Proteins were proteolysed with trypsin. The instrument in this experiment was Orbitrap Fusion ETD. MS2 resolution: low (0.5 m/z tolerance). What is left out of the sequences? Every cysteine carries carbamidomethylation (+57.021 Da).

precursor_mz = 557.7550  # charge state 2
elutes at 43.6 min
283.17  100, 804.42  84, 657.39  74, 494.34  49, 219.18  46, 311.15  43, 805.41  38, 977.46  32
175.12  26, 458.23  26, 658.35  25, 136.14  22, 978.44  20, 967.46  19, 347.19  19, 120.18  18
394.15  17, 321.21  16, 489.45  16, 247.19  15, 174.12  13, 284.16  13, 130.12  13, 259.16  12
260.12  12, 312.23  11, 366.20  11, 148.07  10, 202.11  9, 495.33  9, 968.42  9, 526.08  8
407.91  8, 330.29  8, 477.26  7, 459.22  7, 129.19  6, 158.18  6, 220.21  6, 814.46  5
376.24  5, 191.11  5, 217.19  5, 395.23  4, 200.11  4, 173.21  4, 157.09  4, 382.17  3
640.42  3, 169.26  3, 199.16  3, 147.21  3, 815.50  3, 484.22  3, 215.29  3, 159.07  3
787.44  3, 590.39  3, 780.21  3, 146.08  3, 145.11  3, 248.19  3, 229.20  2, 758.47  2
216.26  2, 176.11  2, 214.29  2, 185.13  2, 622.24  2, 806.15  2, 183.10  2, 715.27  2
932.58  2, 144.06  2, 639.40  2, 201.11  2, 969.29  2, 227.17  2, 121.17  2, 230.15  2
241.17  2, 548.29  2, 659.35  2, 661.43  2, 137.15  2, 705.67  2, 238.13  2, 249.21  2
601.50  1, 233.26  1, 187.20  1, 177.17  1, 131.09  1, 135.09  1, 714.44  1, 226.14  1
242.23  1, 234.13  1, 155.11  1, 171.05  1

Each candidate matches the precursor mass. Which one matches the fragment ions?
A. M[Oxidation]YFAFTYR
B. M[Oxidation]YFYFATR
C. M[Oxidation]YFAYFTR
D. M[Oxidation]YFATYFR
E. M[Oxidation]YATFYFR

The answer is B, M[Oxidation]YFYFATR. Per candidate, the matched b and y ions number 7 for A, 10 for B, 7 for C, 7 for D and 6 for E.

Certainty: 0.99
Labelled peaks: y1 = 175.12, y3 = 347.19, y4 = 494.34, y5 = 657.39, y6 = 804.42, y7 = 967.46, y7++ = 484.22, b2 = 311.15, b3 = 458.23, y1-H2O = 157.09, y1-NH3 = 158.18, y2-NH3 = 259.16, y3-NH3 = 330.29, y4-NH3 = 477.26, y5-H2O = 639.40, y5-NH3 = 640.42, y6-NH3 = 787.44, a2 = 283.17, Imm-F = 120.18, Imm-Y = 136.14, b3 iso1 = 459.22, y4 iso1 = 495.33, y5 iso1 = 658.35, y6 iso1 = 805.41, y7 iso1 = 968.42